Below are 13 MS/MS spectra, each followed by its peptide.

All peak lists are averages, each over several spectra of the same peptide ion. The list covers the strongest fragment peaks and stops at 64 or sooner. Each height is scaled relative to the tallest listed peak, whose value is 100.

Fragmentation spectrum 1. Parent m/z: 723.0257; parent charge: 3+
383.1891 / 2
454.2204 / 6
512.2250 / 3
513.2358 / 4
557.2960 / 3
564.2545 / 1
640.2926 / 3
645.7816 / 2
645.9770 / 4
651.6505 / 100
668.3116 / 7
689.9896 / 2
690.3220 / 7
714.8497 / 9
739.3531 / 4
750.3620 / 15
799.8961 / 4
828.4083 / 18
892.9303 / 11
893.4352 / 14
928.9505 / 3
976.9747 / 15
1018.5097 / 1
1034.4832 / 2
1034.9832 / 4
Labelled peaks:
557.2960: y10++
714.8497: y13++ +EAD
750.3620: y14++ +A
799.8961: y15++ +V
828.4083: y16++ +G
892.9303: y17++ +E
976.9747: y19++ +PA
651.6505: y19+++
1034.4832: y20++ +D
689.9896: y20+++
383.1891: b4+
512.2250: b5+ +E
668.3116: b7+ +GV
739.3531: b8+ +A
454.2204: internal PAEGV
893.4352: y17++ iso1
1034.9832: y20++ iso1
Sequence: VDPAEGVAEADATARPDDIVR
Reliability: 0.90
Modified residues: none; Theoretical neutral mass: 2166.0553 Da; Cleavages seen: 8 of 20; Residues the ladder does not order: P3-A4, E9-D11, A12-R21

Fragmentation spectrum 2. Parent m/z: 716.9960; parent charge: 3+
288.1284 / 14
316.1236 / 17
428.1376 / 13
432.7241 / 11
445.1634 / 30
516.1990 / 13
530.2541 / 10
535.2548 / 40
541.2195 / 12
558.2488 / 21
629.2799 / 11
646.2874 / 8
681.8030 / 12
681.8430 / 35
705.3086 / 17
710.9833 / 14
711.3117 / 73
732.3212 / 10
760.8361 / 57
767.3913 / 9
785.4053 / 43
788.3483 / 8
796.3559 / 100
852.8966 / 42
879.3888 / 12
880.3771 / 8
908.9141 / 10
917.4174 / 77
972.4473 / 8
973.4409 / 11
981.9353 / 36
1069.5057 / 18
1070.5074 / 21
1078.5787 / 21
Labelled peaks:
732.3212: y6+
879.3888: y7+ +F
646.2874: y10++ +FQH
681.8030: y11++ +A
760.8361: y13++ +GT
796.3559: y14++ +A
852.8966: y15++ +I
917.4174: y16++ +E
981.9353: y17++ +E
316.1236: b2+ +WE
445.1634: b3+ +E
558.2488: b4+ +I
629.2799: b5+ +A
908.9141: y16-NH3++
288.1284: a2+
530.2541: a4+
710.9833: p-H2O+++
711.3117: p-NH3+++
880.3771: y7+ iso1
Sequence: WEEIAGTAFQHFEQEGNR
Reliability: 0.99
Modified residues: none; Theoretical neutral mass: 2147.9661 Da; Cleavages seen: 9 of 17; Residues the ladder does not order: G6-T7, F9-H11, E13-R18

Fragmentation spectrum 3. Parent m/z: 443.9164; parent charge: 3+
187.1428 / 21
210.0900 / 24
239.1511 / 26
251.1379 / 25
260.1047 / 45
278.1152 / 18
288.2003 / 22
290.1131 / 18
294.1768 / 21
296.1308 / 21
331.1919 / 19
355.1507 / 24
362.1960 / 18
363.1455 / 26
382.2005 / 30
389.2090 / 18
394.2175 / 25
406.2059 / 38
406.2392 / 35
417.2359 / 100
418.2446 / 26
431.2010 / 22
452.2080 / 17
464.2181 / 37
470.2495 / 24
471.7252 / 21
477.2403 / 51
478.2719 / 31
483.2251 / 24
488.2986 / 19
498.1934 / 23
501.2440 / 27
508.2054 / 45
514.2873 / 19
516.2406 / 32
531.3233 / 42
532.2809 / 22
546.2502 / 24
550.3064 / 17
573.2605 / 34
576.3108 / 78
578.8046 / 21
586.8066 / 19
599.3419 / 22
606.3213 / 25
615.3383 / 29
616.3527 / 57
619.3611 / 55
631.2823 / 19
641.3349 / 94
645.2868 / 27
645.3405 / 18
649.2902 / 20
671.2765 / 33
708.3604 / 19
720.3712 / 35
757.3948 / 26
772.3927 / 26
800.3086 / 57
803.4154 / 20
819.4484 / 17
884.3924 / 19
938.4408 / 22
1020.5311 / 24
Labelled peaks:
406.2059: y3+ +MQK
477.2403: y4+ +A
576.3108: y5+ +V
478.2719: b4+
641.3349: b5+ +Y
418.2446: b7-H2O++
Sequence: VIHQYLVAMQK
Reliability: 0.99
Modified residues: none; Theoretical neutral mass: 1328.7275 Da; Cleavages seen: 5 of 10; Residues the ladder does not order: V1-Q4, M9-K11

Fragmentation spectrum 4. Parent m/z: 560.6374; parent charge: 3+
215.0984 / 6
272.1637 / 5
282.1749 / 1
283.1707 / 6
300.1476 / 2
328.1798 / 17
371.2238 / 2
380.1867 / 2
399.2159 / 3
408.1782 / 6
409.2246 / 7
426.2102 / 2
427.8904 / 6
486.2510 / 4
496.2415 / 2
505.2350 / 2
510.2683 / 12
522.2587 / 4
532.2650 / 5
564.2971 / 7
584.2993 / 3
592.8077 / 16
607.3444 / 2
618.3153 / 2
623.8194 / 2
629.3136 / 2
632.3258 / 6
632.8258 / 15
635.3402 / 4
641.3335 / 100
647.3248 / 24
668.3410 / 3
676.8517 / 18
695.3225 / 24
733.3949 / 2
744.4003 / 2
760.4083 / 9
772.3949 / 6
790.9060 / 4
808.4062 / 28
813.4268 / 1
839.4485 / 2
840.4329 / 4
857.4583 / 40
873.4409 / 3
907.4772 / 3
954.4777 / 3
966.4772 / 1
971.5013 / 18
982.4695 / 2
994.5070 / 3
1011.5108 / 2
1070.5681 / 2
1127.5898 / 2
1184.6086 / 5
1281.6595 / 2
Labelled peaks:
272.1637: y2+ +PR
409.2246: y3+ +H
510.2683: y4+ +T
647.3248: y5+ +H
760.4083: y6+ +L
857.4583: y7+ +P
971.5013: y8+ +N
486.2510: y8++
1070.5681: y9+ +V
1127.5898: y10+ +G
564.2971: y10++
1184.6086: y11+ +G
592.8077: y11++
1281.6595: y12+ +P
641.3335: y12++
676.8517: y13++ +A
733.3949: y14++ +L
790.9060: y15++ +D
215.0984: b2+ +VD
328.1798: b3+ +L
399.2159: b4+ +A
629.3136: y5-H2O+
839.4485: y7-H2O+
840.4329: y7-NH3+
954.4777: y8-NH3+
584.2993: y11-NH3++
632.3258: y12-H2O++
632.8258: y12-NH3++
668.3410: y13-NH3++
371.2238: a4+
282.1749: internal LAP
300.1476: internal DLA
522.2587: internal PGGVNP
Sequence: VDLAPGGVNPLHTHPR
Reliability: 0.99
Modified residues: none; Theoretical neutral mass: 1678.8903 Da; Cleavages seen: 14 of 15; Residues the ladder does not order: P15-R16

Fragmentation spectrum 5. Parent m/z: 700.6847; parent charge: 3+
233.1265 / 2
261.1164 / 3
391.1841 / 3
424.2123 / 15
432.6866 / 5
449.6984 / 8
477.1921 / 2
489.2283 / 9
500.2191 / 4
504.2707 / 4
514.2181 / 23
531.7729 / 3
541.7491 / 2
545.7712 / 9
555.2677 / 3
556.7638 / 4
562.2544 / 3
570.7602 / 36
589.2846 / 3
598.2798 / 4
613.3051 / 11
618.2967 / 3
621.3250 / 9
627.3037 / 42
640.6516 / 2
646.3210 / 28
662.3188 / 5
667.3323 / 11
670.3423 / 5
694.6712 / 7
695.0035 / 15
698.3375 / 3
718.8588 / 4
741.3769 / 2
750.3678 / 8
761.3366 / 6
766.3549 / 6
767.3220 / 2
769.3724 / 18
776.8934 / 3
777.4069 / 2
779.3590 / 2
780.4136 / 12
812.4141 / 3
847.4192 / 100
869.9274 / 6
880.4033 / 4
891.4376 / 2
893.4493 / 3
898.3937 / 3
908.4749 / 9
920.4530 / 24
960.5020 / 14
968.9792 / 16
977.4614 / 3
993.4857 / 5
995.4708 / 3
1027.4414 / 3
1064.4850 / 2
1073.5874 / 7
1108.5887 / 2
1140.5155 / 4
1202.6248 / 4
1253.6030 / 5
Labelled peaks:
621.3250: y5+
750.3678: y6+ +E
847.4192: y7+ +P
424.2123: y7++
960.5020: y8+ +L
1073.5874: y9+ +L
1202.6248: y10+ +E
670.3423: y11++ +H
776.8934: y13++ +NV
812.4141: y14++ +A
869.9274: y15++ +D
920.4530: y16++ +T
968.9792: y17++ +P
646.3210: y17+++
261.1164: b2+ +YP
477.1921: b4+ +TD
761.3366: b7+ +ANV
898.3937: b8+ +H
449.6984: b8++
1027.4414: b9+ +E
514.2181: b9++
1140.5155: b10+ +L
570.7602: b10++
1253.6030: b11+ +L
627.3037: b11++
562.2544: b10-NH3++
618.2967: b11-H2O++
233.1265: a2+
694.6712: p-H2O+++
695.0035: p-NH3+++
598.2798: internal PTDANV
777.4069: y13++ iso1
Sequence: YPTDANVHELLPEGFLER
Reliability: 0.99
Modified residues: none; Theoretical neutral mass: 2099.0324 Da; Cleavages seen: 12 of 17; Residues the ladder does not order: N6-V7, G14-R18

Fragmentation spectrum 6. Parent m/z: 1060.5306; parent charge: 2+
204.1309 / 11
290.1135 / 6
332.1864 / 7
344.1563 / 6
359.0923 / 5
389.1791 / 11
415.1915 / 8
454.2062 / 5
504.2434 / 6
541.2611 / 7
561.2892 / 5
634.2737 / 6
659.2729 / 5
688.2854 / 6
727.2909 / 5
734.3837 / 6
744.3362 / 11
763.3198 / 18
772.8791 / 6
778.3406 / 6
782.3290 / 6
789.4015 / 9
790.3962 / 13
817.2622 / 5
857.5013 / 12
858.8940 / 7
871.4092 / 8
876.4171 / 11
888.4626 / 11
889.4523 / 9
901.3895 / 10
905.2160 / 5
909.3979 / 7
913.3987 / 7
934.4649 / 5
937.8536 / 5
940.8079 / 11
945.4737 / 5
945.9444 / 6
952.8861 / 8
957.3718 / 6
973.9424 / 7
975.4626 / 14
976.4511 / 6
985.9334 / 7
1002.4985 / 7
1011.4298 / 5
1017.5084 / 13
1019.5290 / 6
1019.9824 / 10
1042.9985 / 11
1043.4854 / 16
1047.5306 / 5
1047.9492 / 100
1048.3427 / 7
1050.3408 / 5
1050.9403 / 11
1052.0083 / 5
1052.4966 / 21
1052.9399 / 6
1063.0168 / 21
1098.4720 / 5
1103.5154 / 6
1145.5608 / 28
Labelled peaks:
204.1309: y2+ +GK
332.1864: y3+ +Q
561.2892: y5+ +TQ
789.4015: y7+ +DL
888.4626: y8+ +V
1017.5084: y9+ +E
1145.5608: y10+ +Q
945.4737: y18++
389.1791: b4+
634.2737: b7+ +STG
763.3198: b8+ +E
876.4171: b9+ +I
975.4626: b10+ +V
1103.5154: b11+ +Q
1052.0083: p-NH3++
290.1135: internal MAS
415.1915: internal TQQG
889.4523: y8+ iso1
976.4511: b10+ iso1
Sequence: VMASSTGEIVQEVDLTQQGK
Reliability: 0.99
Modified residues: none; Theoretical neutral mass: 2119.0467 Da; Cleavages seen: 12 of 19; Residues the ladder does not order: V1-M2, A3-S4, S5-G7, D14-L15, T16-Q17, G19-K20

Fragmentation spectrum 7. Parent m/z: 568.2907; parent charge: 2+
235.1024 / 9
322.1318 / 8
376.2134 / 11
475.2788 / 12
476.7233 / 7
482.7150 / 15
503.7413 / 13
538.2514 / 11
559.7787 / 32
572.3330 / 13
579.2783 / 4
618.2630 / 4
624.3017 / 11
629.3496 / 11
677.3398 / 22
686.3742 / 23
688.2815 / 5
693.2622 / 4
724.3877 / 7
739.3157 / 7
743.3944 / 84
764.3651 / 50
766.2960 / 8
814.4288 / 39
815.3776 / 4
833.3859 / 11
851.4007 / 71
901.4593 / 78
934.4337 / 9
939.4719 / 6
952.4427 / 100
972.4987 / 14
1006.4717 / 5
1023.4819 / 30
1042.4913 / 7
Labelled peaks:
376.2134: y4+
475.2788: y5+ +V
572.3330: y6+ +P
629.3496: y7+ +G
686.3742: y8+ +G
743.3944: y9+ +G
814.4288: y10+ +A
901.4593: y11+ +S
972.4987: y12+ +A
235.1024: b2+ +YA
322.1318: b3+ +S
559.7787: p-NH3++
Sequence: YASAGGGPVAASK
Reliability: 0.99
Modified residues: none; Theoretical neutral mass: 1134.5669 Da; Cleavages seen: 9 of 12; Residues the ladder does not order: A10-K13

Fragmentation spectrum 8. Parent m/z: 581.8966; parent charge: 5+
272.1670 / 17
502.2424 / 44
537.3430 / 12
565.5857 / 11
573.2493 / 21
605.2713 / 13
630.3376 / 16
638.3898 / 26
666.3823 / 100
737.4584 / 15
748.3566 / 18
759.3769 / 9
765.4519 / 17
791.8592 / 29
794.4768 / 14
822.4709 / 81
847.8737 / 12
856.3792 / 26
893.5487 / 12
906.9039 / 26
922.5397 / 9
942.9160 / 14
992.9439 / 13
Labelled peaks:
502.2424: y4+
630.3376: y5+ +K
759.3769: y6+ +E
791.8592: y15++
856.3792: y16++ +E
906.9039: y17++ +T
992.9439: y19++ +TA
537.3430: b5+
666.3823: b6+ +E
765.4519: b7+ +V
822.4709: b8+ +G
847.8737: y16-NH3++
638.3898: a6+
737.4584: a7+
794.4768: a8+
Sequence: VLRPAEVGVTATEGGAHATEEAEKPEEK
Reliability: 0.90
Modified residues: none; Theoretical neutral mass: 2904.4465 Da; Cleavages seen: 11 of 27; Residues the ladder does not order: V1-A5, T10-A11, G14-A22, P25-K28

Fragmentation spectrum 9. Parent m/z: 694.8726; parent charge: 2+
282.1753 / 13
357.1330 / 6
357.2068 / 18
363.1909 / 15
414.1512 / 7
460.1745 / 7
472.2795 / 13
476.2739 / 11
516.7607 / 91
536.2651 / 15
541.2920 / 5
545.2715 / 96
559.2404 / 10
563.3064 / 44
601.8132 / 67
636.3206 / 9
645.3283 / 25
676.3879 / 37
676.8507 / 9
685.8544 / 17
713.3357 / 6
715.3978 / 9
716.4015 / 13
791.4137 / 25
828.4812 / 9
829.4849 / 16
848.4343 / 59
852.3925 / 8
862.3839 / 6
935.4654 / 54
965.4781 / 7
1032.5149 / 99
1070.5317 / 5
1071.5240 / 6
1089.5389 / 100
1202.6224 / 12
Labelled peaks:
363.1909: y3+ +TSR
476.2739: y4+ +L
563.3064: y5+ +S
676.3879: y6+ +L
791.4137: y7+ +D
848.4343: y8+ +G
935.4654: y9+ +S
1032.5149: y10+ +P
516.7607: y10++
1089.5389: y11+ +G
545.2715: y11++
1202.6224: y12+ +L
601.8132: y12++
645.3283: y13++ +S
357.2068: b4+
541.2920: b6+ +PS
713.3357: b8+ +GD
1071.5240: y11-H2O+
536.2651: y11-H2O++
636.3206: y13-H2O++
282.1753: b3-H2O+
685.8544: p-H2O++
357.1330: internal PSGD
Sequence: VSLGPSGDLSLTSR
Reliability: 0.99
Modified residues: none; Theoretical neutral mass: 1387.7307 Da; Cleavages seen: 11 of 13; Residues the ladder does not order: T12-R14

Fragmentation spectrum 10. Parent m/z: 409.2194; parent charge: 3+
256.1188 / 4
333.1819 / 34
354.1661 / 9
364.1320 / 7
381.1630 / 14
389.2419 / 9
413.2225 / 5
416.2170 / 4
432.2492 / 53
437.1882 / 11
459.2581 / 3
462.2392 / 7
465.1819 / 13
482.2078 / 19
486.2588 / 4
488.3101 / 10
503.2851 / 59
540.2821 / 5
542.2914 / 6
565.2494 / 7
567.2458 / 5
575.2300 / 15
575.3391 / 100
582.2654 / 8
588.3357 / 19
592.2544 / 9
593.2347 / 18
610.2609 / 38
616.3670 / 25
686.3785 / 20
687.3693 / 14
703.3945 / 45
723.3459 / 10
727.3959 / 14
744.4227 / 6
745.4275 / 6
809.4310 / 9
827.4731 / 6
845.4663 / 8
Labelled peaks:
333.1819: y3+ +GTR
432.2492: y4+ +V
503.2851: y5+ +A
616.3670: y6+ +I
744.4227: y7+ +Q
845.4663: y8+ +T
381.1630: b3+ +WGH
482.2078: b4+ +T
610.2609: b5+ +Q
723.3459: b6+ +I
486.2588: y5-NH3+
727.3959: y7-NH3+
592.2544: b5-H2O+
593.2347: b5-NH3+
582.2654: a5+
Sequence: WGHTQIAVGTR
Reliability: 0.99
Modified residues: none; Theoretical neutral mass: 1224.6364 Da; Cleavages seen: 6 of 10; Residues the ladder does not order: W1-H3, G9-R11

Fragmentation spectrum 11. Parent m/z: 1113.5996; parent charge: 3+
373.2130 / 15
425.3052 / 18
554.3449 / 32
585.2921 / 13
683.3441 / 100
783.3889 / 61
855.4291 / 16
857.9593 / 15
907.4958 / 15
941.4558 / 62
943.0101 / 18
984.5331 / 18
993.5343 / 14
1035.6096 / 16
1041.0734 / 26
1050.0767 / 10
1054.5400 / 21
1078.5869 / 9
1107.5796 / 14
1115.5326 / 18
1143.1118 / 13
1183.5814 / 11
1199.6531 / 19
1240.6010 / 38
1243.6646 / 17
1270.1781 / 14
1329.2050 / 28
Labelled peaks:
373.2130: y3+ +PTR
585.2921: y5+ +PD
783.3889: y7+ +TP
941.4558: y9+ +SA
1054.5400: y10+ +I
1183.5814: y11+ +E
1240.6010: y12+ +G
425.3052: b4+
554.3449: b5+ +E
1035.6096: b9+
857.9593: b16++
907.4958: b17++ +V
943.0101: b18++ +A
993.5343: b19++ +T
1050.0767: b20++ +I
1078.5869: b21++ +G
1143.1118: b22++ +E
1199.6531: b23++ +I
1329.2050: b26++ +SAT
984.5331: b19-H2O++
1041.0734: b20-H2O++
1270.1781: b25-NH3++
1107.5796: p-H2O+++
Sequence: VVLLEPDRLPSDPSPVVATIGEISATPPDPTR
Reliability: 0.90
Modified residues: none; Theoretical neutral mass: 3337.7769 Da; Cleavages seen: 15 of 31; Residues the ladder does not order: V1-L4, P6-L9, P10-V16, S24-A25, P28-D29, P30-R32

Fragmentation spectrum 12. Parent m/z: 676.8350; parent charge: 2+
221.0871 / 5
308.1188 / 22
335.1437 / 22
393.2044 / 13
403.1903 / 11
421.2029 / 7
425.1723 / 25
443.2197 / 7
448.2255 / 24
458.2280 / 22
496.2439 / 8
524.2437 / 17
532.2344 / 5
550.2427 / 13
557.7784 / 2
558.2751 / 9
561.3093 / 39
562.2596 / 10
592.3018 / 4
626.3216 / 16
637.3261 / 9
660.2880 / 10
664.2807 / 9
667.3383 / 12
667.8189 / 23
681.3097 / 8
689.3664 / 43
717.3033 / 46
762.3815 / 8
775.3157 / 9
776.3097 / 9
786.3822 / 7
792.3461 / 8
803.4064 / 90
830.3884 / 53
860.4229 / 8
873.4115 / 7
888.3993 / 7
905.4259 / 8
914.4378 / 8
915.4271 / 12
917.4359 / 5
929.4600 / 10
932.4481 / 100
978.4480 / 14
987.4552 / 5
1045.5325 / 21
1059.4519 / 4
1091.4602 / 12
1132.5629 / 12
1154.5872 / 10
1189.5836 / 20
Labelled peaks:
335.1437: y2+ +C[Carbamidomethyl]R
448.2255: y3+ +L
561.3093: y4+ +L
689.3664: y5+ +Q
803.4064: y6+ +N
932.4481: y7+ +E
1045.5325: y8+ +I
1132.5629: y9+ +S
1189.5836: y10+ +G
221.0871: b2+ +YG
308.1188: b3+ +S
421.2029: b4+ +I
550.2427: b5+ +E
664.2807: b6+ +N
792.3461: b7+ +Q
905.4259: b8+ +L
786.3822: y6-NH3+
914.4378: y7-H2O+
915.4271: y7-NH3+
557.7784: y9-H2O++
558.2751: y9-NH3++
403.1903: b4-H2O+
532.2344: b5-H2O+
775.3157: b7-NH3+
888.3993: b8-NH3+
393.2044: a4+
667.8189: p-H2O++
776.3097: b7-NH3+ iso1
Sequence: YGSIENQLLC[Carbamidomethyl]R
Reliability: 0.99
Modified residues: carbamidomethylation on C10; Theoretical neutral mass: 1351.6554 Da; Cleavages seen: 9 of 10; Residues the ladder does not order: C10-R11

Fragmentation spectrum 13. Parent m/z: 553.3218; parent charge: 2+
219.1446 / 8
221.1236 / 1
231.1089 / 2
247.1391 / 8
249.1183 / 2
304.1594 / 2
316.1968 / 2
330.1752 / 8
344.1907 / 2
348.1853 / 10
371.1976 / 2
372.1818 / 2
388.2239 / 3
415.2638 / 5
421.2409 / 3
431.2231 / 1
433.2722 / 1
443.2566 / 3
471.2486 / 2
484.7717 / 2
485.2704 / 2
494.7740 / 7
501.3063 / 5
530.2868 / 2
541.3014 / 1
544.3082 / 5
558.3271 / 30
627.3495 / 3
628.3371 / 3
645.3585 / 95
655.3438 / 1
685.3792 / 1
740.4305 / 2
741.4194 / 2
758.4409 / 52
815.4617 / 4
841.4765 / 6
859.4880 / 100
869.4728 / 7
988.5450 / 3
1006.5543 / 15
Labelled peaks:
388.2239: y3+ +NVR
501.3063: y4+ +L
558.3271: y5+ +G
645.3585: y6+ +S
758.4409: y7+ +L
859.4880: y8+ +T
1006.5543: y9+ +F
247.1391: b2+ +VF
348.1853: b3+ +T
371.1976: y3-NH3+
541.3014: y5-NH3+
627.3495: y6-H2O+
628.3371: y6-NH3+
740.4305: y7-H2O+
741.4194: y7-NH3+
841.4765: y8-H2O+
421.2409: y8-H2O++
988.5450: y9-H2O+
494.7740: y9-H2O++
330.1752: b3-H2O+
443.2566: b4-H2O+
530.2868: b5-H2O+
219.1446: a2+
544.3082: p-H2O++
221.1236: internal FT-CO
231.1089: internal FT-H2O
249.1183: internal FT
372.1818: internal SGLN
Sequence: VFTLSGLNVR
Reliability: 0.99
Modified residues: none; Theoretical neutral mass: 1104.6291 Da; Cleavages seen: 7 of 9; Residues the ladder does not order: N8-R10

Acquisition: The sample comes from Zea mays. Fragmentation technique: CID.